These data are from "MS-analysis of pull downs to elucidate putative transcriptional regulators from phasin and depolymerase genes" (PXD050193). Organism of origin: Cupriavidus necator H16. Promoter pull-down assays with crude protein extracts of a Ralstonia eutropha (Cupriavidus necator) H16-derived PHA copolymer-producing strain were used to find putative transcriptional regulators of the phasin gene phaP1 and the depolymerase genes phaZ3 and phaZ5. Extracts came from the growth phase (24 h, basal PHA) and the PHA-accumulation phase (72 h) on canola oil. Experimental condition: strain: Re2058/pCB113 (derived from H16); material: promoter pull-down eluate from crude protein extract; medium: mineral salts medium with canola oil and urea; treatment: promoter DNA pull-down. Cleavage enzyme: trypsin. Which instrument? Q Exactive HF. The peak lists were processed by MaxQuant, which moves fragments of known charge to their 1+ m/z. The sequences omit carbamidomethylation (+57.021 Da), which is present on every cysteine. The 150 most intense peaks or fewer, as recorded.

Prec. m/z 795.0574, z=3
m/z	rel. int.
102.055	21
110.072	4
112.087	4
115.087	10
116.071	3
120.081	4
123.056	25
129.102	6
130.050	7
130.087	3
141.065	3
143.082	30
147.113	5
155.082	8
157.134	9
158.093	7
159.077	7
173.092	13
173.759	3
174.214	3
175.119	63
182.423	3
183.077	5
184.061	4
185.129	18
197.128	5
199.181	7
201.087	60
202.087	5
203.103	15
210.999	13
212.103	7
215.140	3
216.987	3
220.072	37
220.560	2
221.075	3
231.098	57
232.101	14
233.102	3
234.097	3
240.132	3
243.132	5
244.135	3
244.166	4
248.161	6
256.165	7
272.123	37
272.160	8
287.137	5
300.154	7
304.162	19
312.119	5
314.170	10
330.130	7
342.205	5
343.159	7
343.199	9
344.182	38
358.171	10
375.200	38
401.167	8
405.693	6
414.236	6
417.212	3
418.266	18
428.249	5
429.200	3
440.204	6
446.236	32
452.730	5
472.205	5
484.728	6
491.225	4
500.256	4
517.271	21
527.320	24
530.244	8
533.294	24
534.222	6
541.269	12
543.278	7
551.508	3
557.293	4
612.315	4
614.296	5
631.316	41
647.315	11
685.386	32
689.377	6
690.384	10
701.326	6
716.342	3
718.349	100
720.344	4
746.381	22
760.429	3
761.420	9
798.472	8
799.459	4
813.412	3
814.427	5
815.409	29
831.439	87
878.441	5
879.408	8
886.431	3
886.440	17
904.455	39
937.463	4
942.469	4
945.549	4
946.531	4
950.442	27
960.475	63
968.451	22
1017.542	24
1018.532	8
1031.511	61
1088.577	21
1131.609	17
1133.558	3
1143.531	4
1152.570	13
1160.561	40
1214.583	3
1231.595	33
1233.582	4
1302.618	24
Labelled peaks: 175.12 y1, 304.16 y2, 375.20 y3, 446.24 y4, 517.27 y5, 631.32 y6, 718.35 y7, 831.44 y8, 960.48 y9, 1031.51 y10, 1160.56 y11, 1231.60 y12, 1302.62 y13, 405.69 b7++, 968.45 b9, 484.73 b9++, 541.27 b10++, 1152.57 b11, 612.32 b12++, 158.09 y1-NH3, 287.14 y2-NH3, 358.17 y3-NH3, 614.30 y6-NH3, 701.33 y7-NH3, 813.41 y8-H2O, 942.47 y9-H2O, 1143.53 y11-NH3, 647.32 b6-CH4SO, 746.38 b7-CH4SO, 879.41 b8-H2O, 440.20 b8-H2O++, 904.46 b9-CH4SO, 950.44 b9-H2O, 1088.58 b11-CH4SO, 115.09 int AA-CO, 141.07 int SA-H2O, 143.08 int AA, 157.13 int AI-CO, 159.08 int SA, 173.09 int AE-CO, 183.08 int AE-H2O, 185.13 int AI, 201.09 int AE, 215.14 int EL-CO, 243.13 int EL, 256.17 int AIA, 272.12 int AAE, 272.16 int SAI, 312.12 int EAE-H2O, 314.17 int AEL, 330.13 int EAE, 343.16 int AAEA, 343.20 int SAIA, 401.17 int AEAE, 102.06 E immonium, 112.09 R-NH3 immonium
Peptide: M(ox)NKGELVSAIAAEAELSNAAAER with a sodium ion in place of a proton (+21.982 Da); the site is not settled
Match confidence: fairly confident
Also possible: none
Neutral mass: 2382.150 Da